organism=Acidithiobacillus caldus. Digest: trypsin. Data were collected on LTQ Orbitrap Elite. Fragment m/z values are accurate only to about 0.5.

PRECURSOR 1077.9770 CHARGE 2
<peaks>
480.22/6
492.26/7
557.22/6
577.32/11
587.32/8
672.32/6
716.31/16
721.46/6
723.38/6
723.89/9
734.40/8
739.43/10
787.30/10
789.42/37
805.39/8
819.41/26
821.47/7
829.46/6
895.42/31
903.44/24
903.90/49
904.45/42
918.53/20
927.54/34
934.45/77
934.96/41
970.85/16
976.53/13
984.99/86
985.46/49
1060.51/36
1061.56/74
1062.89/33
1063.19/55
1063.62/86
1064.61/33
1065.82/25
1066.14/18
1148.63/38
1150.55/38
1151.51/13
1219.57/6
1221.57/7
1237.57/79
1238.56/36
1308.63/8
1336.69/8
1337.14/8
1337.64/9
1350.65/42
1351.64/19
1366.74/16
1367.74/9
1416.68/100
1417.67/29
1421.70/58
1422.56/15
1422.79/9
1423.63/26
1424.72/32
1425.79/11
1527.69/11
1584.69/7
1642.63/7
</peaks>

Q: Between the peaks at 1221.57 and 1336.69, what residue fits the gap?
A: The residue matching the gap of 115.12 is aspartate (D), residue mass 115.03.

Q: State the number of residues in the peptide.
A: Length: 20 residues.

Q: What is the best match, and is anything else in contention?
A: ADTPEGYALSCLDFDAMAHK 99%

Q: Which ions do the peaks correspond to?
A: 984.99 = y18 2+ | 1237.57 = y11 | 934.45 = y8 | 1421.70 = y13 | 1350.65 = y12 | 1150.55 = y10 | 1238.56 = y11 isotope | 819.41 = y7 | 918.53 = b9 | 1351.64 = y12 isotope | 716.31 = b7-H2O | 1422.56 = y13 isotope | 1151.51 = y10 isotope | 787.30 = b8-H2O | 1308.63 = a13 | 734.40 = b7 | 805.39 = b8 | 1336.69 = b13 | 821.47 = y15 2+ | 1221.57 = b12 | 1584.69 = y14 | 672.32 = y6 | 557.22 = y5 | 1219.57 = y11-H2O

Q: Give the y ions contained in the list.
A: y5, y6, y7, y8, y10, y11, y12, y13, y14, y15 and y18.